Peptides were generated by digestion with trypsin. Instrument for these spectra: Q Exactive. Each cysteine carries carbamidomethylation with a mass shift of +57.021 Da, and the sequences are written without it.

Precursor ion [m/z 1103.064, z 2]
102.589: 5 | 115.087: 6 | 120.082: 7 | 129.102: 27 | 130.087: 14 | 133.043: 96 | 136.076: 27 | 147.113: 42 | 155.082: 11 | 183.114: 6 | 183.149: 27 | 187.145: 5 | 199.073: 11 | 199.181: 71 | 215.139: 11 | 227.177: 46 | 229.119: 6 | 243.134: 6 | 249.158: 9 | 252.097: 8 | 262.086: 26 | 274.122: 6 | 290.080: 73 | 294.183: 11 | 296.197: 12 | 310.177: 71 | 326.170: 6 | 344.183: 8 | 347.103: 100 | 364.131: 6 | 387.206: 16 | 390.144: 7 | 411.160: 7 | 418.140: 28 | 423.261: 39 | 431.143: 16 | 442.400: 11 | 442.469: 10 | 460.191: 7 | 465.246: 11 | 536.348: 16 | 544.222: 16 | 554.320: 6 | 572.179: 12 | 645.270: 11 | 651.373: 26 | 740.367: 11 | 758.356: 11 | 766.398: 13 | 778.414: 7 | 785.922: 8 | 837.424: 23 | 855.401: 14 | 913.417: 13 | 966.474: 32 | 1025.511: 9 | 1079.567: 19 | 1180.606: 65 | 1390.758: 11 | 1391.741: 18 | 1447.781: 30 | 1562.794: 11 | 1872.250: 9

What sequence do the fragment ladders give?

Given a precursor m/z of 1103.064 and a charge of 2+, the neutral mass equals 2204.113 Da.

The y ions, taken from the C-terminus, build up from water plus a proton (19.018):
y1 147.113: +128.095 = K
y2 310.177: +163.064 = Y
y3 423.261: +113.084 = L/I
y4 536.348: +113.087 = L/I
y5 651.373: +115.025 = D
y6 766.398: +115.025 = D
y7 837.424: +71.026 = A
y8 966.474: +129.050 = E
y9 1079.567: +113.093 = L/I
y10 1180.606: +101.039 = T
y12 1390.758: +210.152 = possibly L/I + P (order not shown)
y13 1447.781: +57.023 = G
MH+ minus the last y ion: 757.34 = an unresolved gap

The b-ion series, read from the N-terminus, with a start of 1.007 (one proton):
b2 227.177: +226.170 = maybe L/I + L/I
b3 387.206: +160.029 = C(+57.02)
b(n) 758.356: +371.150 = an unresolved gap
b(n) 1025.511: +267.155 = an unresolved gap

These singly charged ions give only part of the sequence: [226.170]C[371.150]G[210.152]TLEADDLLYK. Read L as L or I.

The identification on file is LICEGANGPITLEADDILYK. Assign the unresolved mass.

LI weighs 226.168, for the gap of 226.170.
EGAN weighs 371.144, for the gap of 371.150.
PI weighs 210.137, for the gap of 210.152.
Its calculated mass is 2204.103 Da, and the precursor gives 2204.113.

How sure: 99%
What each peak is:
147.113	y1
310.177	y2
423.261	y3
536.348	y4
651.373	y5
766.398	y6
837.424	y7
966.474	y8
1079.567	y9
1180.606	y10
1390.758	y12
1447.781	y13
227.177	b2
387.206	b3
758.356	b7
1025.511	b10
129.102	y1-H2O
130.087	y1-NH3
199.181	a2
155.082	internal-GP
187.145	internal-IT-CO
215.139	internal-IT
229.119	internal-DI
243.134	internal-LE
262.086	internal-CE-CO
274.122	internal-IC
290.080	internal-CE
326.170	internal-TLE-H2O
344.183	internal-TLE
347.103	internal-CEG
418.140	internal-CEGA
431.143	internal-EADD
460.191	internal-ICEG
554.320	internal-PITLE
133.043	immonium C(cam)
136.076	immonium Y